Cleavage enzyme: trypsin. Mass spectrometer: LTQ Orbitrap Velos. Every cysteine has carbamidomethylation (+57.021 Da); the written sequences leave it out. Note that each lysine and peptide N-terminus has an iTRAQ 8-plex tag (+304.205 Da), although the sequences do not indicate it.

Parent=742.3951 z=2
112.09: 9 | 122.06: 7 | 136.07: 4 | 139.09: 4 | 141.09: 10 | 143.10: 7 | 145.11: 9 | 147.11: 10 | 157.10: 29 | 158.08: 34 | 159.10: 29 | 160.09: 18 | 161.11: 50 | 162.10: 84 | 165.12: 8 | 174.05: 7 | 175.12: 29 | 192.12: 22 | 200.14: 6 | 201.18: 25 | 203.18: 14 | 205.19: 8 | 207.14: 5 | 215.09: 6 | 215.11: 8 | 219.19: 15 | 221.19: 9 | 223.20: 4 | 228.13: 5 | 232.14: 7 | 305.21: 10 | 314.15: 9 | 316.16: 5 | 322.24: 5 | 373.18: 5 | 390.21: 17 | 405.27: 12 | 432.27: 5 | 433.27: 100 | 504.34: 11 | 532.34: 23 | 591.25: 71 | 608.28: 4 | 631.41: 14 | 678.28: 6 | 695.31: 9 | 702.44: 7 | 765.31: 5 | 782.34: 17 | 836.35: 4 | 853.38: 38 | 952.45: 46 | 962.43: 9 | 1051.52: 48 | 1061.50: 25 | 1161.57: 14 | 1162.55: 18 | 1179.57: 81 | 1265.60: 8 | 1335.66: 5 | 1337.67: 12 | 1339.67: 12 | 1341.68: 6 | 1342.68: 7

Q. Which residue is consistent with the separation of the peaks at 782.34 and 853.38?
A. The gap is 71.04, which matches alanine (A), residue mass 71.04.

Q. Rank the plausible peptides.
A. QVVASSW(diox)GTGR (prob. 0.90)

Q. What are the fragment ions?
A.
y1: 175.12
y2: 232.14
y4: 390.21
y5: 608.28
y6: 695.31
y7: 782.34
y8: 853.38
y9: 952.45
y10: 1051.52
b1: 433.27
b2: 532.34
b3: 631.41
b4: 702.44
y2-NH3: 215.11
y3-NH3: 316.16
y4-NH3: 373.18
y5-NH3: 591.25
y6-NH3: 678.28
y7-NH3: 765.31
y8-NH3: 836.35
a1: 405.27
a2: 504.34
imm R-NH3: 112.09
cleaved tag: 305.21